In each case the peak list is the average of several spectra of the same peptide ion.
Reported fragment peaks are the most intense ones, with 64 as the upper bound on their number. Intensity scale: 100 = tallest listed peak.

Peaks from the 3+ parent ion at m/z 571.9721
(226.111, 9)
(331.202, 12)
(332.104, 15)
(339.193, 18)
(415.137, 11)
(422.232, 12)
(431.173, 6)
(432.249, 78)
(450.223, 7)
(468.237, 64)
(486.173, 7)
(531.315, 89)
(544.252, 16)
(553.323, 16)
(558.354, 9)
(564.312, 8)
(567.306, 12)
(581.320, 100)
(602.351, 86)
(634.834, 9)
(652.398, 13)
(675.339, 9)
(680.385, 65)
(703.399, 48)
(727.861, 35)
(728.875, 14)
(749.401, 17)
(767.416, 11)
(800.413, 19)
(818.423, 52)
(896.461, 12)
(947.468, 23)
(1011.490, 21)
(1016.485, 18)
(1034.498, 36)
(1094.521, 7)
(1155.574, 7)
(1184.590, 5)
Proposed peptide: PGAIEIVSEDTAVTVGR (prob. 0.99)
Modified residues: none; Molecular formula: C73H124N20O27; Calculated mass: 1712.8945 Da; Explained intensity: 85%; Residues the ladder does not order: P1-A3, V15-R17
Fragment ions:
(226.111, 9) (b3+)
(331.202, 12) (y3+)
(332.104, 15) (int. SED)
(339.193, 18) (b4+)
(415.137, 11) (none)
(422.232, 12) (none)
(431.173, 6) (int. VSED)
(432.249, 78) (y4+)
(450.223, 7) (b5-H2O+)
(468.237, 64) (b5+)
(486.173, 7) (none)
(531.315, 89) (y5+)
(544.252, 16) (none)
(553.323, 16) (a6+)
(558.354, 9) (none)
(564.312, 8) (none)
(567.306, 12) (none)
(581.320, 100) (b6+)
(602.351, 86) (y6+)
(634.834, 9) (none)
(652.398, 13) (a7+)
(675.339, 9) (none)
(680.385, 65) (b7+)
(703.399, 48) (y7+)
(727.861, 35) (none)
(728.875, 14) (none)
(749.401, 17) (b8-H2O+)
(767.416, 11) (b8+)
(800.413, 19) (y8-H2O+)
(818.423, 52) (y8+)
(896.461, 12) (b9+)
(947.468, 23) (y9+)
(1011.490, 21) (b10+)
(1016.485, 18) (y10-H2O+)
(1034.498, 36) (y10+)
(1094.521, 7) (b11-H2O+)
(1155.574, 7) (none)
(1184.590, 5) (none)

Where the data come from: The sample originates from Zea mays. The data were collected using CID fragmentation.